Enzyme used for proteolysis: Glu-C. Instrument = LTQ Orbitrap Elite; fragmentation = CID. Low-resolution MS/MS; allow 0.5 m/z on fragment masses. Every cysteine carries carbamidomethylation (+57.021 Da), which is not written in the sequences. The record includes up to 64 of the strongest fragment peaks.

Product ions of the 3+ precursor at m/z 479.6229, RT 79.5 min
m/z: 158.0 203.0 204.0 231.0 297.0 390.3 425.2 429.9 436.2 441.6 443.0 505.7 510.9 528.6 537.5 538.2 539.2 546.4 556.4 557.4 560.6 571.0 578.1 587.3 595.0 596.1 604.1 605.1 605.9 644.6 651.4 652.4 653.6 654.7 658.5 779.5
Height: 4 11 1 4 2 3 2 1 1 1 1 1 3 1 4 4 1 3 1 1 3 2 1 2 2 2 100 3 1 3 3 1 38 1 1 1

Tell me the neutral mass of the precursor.
Multiplying (m/z − 1.00728) by 3 gives a neutral mass of 1435.847 Da.

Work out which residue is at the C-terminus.
Aspartate [D].

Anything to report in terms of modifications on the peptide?
The answer is no.

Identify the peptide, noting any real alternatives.
MVSVLKKLLKYD
Assignment confidence: 99%

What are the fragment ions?
y3 at 425.2; y5 at 651.4; y6 at 779.5; y6^2 at 390.3; y8^2 at 510.9; y9^2 at 560.6; y10^2 at 604.1; y11^2 at 653.6; b2 at 231.0; y10-H2O^2 at 595.0; a2 at 203.0; y5 iso1 at 652.4